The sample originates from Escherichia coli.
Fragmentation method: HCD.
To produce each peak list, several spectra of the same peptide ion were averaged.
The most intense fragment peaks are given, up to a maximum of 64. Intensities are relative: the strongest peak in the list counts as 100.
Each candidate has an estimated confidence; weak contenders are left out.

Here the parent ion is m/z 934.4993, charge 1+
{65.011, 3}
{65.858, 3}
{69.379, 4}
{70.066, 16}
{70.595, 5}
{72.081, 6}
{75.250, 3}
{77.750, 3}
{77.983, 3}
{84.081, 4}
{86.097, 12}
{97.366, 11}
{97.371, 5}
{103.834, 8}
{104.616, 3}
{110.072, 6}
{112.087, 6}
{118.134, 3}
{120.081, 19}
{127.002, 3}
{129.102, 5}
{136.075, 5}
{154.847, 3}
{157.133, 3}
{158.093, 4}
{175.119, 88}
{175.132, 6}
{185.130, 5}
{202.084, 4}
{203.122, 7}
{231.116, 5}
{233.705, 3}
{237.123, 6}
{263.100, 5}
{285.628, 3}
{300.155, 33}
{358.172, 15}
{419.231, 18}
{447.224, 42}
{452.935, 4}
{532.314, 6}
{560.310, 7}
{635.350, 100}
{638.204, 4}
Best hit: ALDFIAER
P(correct): 99%
Not ruled out: none close
Chemical formula: C42H67N11O13 | Calculated monoisotopic mass: 933.4920 Da | Source protein: Glutamate--tRNA ligase (gltX, P04805) | Location: 460-467 | Species: Escherichia coli | Stretches of unproven order: A1-L2, A6-E7
Peak labels:
{65.011, 3} (?)
{65.858, 3} (?)
{69.379, 4} (?)
{70.066, 16} (?)
{70.595, 5} (?)
{72.081, 6} (?)
{75.250, 3} (?)
{77.750, 3} (?)
{77.983, 3} (?)
{84.081, 4} (?)
{86.097, 12} (imm(L/I))
{97.366, 11} (?)
{97.371, 5} (?)
{103.834, 8} (?)
{104.616, 3} (?)
{110.072, 6} (?)
{112.087, 6} (imm(R-NH3))
{118.134, 3} (?)
{120.081, 19} (imm(F))
{127.002, 3} (?)
{129.102, 5} (?)
{136.075, 5} (?)
{154.847, 3} (?)
{157.133, 3} (a2+)
{158.093, 4} (?)
{175.119, 88} (y1+)
{175.132, 6} (?)
{185.130, 5} (b2+)
{202.084, 4} (?)
{203.122, 7} (?)
{231.116, 5} (?)
{233.705, 3} (?)
{237.123, 6} (?)
{263.100, 5} (int DF)
{285.628, 3} (?)
{300.155, 33} (b3+)
{358.172, 15} (?)
{419.231, 18} (a4+)
{447.224, 42} (b4+)
{452.935, 4} (?)
{532.314, 6} (a5+)
{560.310, 7} (b5+)
{635.350, 100} (y5+)
{638.204, 4} (?)